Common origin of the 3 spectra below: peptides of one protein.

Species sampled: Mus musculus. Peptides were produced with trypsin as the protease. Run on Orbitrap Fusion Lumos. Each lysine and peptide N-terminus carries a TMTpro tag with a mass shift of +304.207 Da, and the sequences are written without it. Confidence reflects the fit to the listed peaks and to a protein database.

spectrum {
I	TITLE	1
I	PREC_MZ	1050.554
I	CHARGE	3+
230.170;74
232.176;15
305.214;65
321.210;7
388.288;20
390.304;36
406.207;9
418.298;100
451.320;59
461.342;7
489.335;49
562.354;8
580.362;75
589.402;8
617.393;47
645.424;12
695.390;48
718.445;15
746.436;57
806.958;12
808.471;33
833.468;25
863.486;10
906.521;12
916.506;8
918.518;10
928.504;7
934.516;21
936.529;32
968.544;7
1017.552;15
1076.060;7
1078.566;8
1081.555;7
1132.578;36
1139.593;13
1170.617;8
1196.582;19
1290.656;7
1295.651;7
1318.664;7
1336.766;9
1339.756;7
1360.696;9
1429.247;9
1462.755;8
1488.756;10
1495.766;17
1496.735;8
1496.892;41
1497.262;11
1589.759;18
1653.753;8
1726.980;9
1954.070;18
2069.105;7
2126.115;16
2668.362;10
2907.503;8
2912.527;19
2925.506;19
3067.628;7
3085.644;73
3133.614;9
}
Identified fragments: 305.214 is whole tag, 390.304 is a1, 418.298 is b1, 451.320 is y1, 461.342 is a2, 489.335 is b2, 562.354 is y2-18, 580.362 is y2, 589.402 is a3, 617.393 is b3, 695.390 is y3, 718.445 is a4, 746.436 is b4, 808.471 is y4, 833.468 is b5, 863.486 is y9^2+, 906.521 is a6, 916.506 is b6-18, 918.518 is y5-18, 934.516 is b6, 936.529 is y5, 968.544 is y11-18^2+, 1017.552 is b7-64, 1081.555 is b7, 1132.578 is b8-64, 1196.582 is b8, 1295.651 is b9, 1360.696 is b10-64, 1496.892 is y7, 1589.759 is b12-64, 1653.753 is b12, 1954.070 is y11, 2069.105 is y12, 2668.362 is y18-64
Top candidate: LAQESTM(ox)DVENDKQQLDEK
Match probability: 99%

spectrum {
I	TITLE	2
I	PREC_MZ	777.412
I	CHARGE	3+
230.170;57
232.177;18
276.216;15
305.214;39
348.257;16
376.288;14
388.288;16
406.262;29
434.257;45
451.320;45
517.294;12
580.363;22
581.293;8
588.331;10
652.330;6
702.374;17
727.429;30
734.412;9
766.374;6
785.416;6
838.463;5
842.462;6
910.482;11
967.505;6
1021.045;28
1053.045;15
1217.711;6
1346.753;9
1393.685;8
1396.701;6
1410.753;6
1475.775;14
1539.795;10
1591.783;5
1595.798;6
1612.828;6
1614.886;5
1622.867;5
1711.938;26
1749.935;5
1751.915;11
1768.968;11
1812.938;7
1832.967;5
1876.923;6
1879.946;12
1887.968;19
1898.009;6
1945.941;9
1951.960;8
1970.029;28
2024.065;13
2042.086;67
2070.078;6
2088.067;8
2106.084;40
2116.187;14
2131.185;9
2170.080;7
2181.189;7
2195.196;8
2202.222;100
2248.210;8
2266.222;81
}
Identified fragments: 305.214 is whole tag, 406.262 is a1, 434.257 is b1, 451.320 is y1, 517.294 is b2-64, 580.363 is y2, 581.293 is b2, 588.331 is b3-64, 652.330 is b3, 702.374 is b4-64, 727.429 is y3, 766.374 is b4, 838.463 is y4-18, 967.505 is y5-18, 1410.753 is b7-64, 1539.795 is b8-64, 1749.935 is y9, 1832.967 is y10-64, 1879.946 is y10-17
Top candidate: EM(ox)ANM(ox)KEEFEK
Match probability: 99%

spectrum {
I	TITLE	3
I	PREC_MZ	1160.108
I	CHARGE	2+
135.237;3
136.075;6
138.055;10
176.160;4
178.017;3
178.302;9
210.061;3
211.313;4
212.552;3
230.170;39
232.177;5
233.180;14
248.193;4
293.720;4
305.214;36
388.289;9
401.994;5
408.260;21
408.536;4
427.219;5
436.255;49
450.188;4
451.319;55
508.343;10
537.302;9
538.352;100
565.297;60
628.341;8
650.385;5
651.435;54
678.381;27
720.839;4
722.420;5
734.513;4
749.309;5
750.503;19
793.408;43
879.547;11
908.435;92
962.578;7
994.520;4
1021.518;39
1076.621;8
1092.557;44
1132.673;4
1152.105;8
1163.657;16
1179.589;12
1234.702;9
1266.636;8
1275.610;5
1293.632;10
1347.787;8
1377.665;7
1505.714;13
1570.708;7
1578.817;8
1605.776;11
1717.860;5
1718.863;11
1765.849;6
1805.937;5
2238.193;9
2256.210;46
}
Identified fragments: 305.214 is whole tag, 408.260 is a1, 436.255 is b1, 451.319 is y1, 537.302 is a2, 538.352 is y2, 565.297 is b2, 650.385 is a3, 651.435 is y3, 678.381 is b3, 750.503 is y4, 793.408 is b4, 879.547 is y5, 908.435 is b5, 962.578 is y6-64, 1021.518 is b6, 1076.621 is y7-64, 1092.557 is b7, 1163.657 is y8-64, 1179.589 is b8, 1234.702 is y9-64, 1275.610 is b9-18, 1293.632 is b9, 1347.787 is y10-64, 1505.714 is b11-64, 1717.860 is b13-64, 1718.863 is b13-64 isotope
Top candidate: MEIDDLASNM(ox)EVISK
Match probability: 99%

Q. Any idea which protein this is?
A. Myosin-1 (Myh1, Q5SX40).